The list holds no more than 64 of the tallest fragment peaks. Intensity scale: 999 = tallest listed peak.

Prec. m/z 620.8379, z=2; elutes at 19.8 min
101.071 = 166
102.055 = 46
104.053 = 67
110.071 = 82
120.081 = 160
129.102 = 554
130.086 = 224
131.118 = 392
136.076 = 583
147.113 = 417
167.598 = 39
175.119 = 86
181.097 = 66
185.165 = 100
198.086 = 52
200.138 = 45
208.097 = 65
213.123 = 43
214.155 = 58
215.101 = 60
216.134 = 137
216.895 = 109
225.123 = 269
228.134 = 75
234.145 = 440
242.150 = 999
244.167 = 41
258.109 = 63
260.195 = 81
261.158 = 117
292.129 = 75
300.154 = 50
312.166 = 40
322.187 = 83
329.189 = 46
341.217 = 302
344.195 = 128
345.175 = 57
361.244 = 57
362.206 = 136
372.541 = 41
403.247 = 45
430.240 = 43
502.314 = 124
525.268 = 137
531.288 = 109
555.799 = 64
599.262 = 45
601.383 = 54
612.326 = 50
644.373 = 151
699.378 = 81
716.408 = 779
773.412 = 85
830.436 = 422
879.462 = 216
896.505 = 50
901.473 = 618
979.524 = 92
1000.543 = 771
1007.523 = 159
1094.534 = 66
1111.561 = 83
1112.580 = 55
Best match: RFVVVDYQSK
Est. probability: 99%
Not ruled out: none found
Modified residues: none
Calculated mass: 1239.6612 Da
Precursor mass error: +0.1 ppm
Intensity explained: 42%
Species: Anncaliia algerae
Measured neutral mass: 1239.661 Da
Stretches of unproven order: R1-V3
Explained peaks: b6 (716.408) | imm(Y) (136.076) | y1-H2O (129.102) | y2 (234.145) | y1 (147.113) | y1-NH3 (130.086) | b7 (879.462) | imm(Q) (101.071) | imm(F) (120.081) | b8 (1007.523) | y2-H2O (216.134) | y4 (525.268) | y3 (362.206) | y3-H2O (344.195) | b4 (502.314) | b6-NH3 (699.378) | y3-NH3 (345.175) | b5 (601.383) | precursor-NH3²⁺ (612.326) | b3 (403.247)

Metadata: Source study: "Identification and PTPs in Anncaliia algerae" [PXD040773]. Organism(s): Anncaliia algerae. Experimental condition: material: purified polar tubes from germinated spores; extract: 2.5% SDS extract. Enzyme: trypsin. Fragmentation: HCD; instrument: Q Exactive HF.